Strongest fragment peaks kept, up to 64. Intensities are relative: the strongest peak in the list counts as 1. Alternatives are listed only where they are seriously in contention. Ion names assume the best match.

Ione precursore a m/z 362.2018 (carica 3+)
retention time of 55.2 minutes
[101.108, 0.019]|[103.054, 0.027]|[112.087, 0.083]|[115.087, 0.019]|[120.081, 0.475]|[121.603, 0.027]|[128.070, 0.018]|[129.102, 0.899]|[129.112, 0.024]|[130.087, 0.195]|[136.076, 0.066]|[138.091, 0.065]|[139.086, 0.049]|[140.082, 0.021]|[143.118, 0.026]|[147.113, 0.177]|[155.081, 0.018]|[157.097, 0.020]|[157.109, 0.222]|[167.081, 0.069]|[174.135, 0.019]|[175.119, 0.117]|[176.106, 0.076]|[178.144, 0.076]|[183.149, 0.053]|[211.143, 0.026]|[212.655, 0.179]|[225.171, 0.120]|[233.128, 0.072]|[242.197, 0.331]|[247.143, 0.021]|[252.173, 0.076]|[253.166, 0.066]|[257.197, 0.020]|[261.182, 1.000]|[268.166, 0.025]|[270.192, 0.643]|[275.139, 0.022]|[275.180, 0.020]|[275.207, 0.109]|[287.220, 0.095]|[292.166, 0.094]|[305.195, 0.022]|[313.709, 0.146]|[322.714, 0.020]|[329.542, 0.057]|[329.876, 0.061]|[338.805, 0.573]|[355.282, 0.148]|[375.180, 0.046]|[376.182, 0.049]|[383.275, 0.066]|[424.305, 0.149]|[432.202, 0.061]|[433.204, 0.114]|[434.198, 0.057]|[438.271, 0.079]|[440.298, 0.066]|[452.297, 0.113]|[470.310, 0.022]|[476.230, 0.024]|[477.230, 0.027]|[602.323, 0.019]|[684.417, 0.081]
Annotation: 147.113 [y1 +K], 275.207 [y2 +K], 438.271 [y3 +Y], 268.166 [y4++ +P], 270.192 [b2 +RL], 383.275 [b3 +I], 129.102 [y1-H2O], 130.087 [y1-NH3], 257.197 [y2-H2O], 253.166 [b2-NH3], 452.297 [b4-H3PO4], 275.180 [b5-H3PO4++], 129.112 [a1], 242.197 [a2], 355.282 [a3], 329.542 [precursor-H3PO4+++], 101.108 [immonium K], 112.087 [immonium R-NH3], 136.076 [immonium Y], 329.876 [precursor-H3PO4+++ 13C]
What it could be:
1. RLIS[+79.9663]PYKK: high
Mods: phosphorylation on S4
Formula: C47H82N13O14P
Monoisotopic mass: 1083.5842 Da
Share of listed intensity explained: 41%
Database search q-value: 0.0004
From protein: Histone acetyltransferase type B catalytic subunit (HAT1, O14929)
Position in protein: 358-365
Species: Homo sapiens
Neutral mass: 1083.584 Da
Residues whose order the peaks leave open: R1-L2

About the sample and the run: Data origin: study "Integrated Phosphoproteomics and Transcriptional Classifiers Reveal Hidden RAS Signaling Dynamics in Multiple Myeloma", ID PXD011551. Organism of origin: Homo sapiens. Conditions of this sample: health: multiple myeloma; strain: MM.1S; extract: phosphopeptide enrichment (Fe3+-IMAC). Digested with trypsin. Recorded with HCD fragmentation (instrument: Q Exactive Plus).